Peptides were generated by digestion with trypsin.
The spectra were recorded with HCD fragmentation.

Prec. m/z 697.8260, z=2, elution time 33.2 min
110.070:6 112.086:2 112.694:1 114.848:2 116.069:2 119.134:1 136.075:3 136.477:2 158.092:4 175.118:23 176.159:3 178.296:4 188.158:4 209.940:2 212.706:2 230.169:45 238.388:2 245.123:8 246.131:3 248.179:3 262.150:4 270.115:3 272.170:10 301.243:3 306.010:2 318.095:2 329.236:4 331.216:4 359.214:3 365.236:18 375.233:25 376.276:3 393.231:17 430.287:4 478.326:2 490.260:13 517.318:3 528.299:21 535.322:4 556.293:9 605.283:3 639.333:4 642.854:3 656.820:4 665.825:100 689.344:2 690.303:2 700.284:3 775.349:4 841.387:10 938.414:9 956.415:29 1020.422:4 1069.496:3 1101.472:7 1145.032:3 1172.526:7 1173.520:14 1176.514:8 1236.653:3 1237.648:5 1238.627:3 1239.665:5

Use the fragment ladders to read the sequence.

Since the precursor at m/z 697.8260 has charge 2+, its neutral mass is 1393.637 Da.

Reading the y ions from the C-terminus, with water plus a proton (19.018) as the start:
y1 175.118: +156.100 = R
y2 262.150: +87.032 = S
y3 375.233: +113.083 = L/I
y4 490.260: +115.027 = D
y5 605.283: +115.023 = D
Delta mass, final y ion to intact peptide (MH+): 789.36 = a stretch of undetermined residues

b ladder (N-terminus first), start = proton (1.007):
b1 393.231: +392.224 = Y with the terminal +229.16
b2 556.293: +163.062 = Y
b(n) 1020.422: +464.129 = a stretch of undetermined residues
(MH+ - H2O) less the final b ion: 356.21 = a stretch of undetermined residues

Joining the ladders at b 556.293 and y 605.283: 234.08 = possibly M(+15.99) + S (order not shown)

What the steps support is (tmt)-YY<234.08>DDLSR; they leave the rest open. Mass does not tell L from I, so L stands for either.

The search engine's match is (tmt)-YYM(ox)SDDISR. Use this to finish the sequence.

The gap of 234.08 is M(ox)S, calculated 234.067.
Its calculated mass is 1393.639 Da, and the precursor gives 1393.637.

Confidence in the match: 0.99
Labelled peaks: 175.118 (y_1), 262.150 (y_2), 375.233 (y_3), 490.260 (y_4), 605.283 (y_5), 393.231 (b_1), 556.293 (b_2), 1020.422 (b_6), 158.092 (y_1-NH3), 245.123 (y_2-NH3), 775.349 (y_7-CH4SO), 938.414 (y_8-CH4SO), 639.333 (b_3-CH4SO), 841.387 (b_5-CH4SO), 956.415 (b_6-CH4SO), 1069.496 (b_7-CH4SO), 365.236 (a_1), 528.299 (a_2), 665.825 (precursor-CH4SO^2+), 112.086 (Imm-R-NH3), 136.075 (Imm-Y), 230.169 (cleaved tag)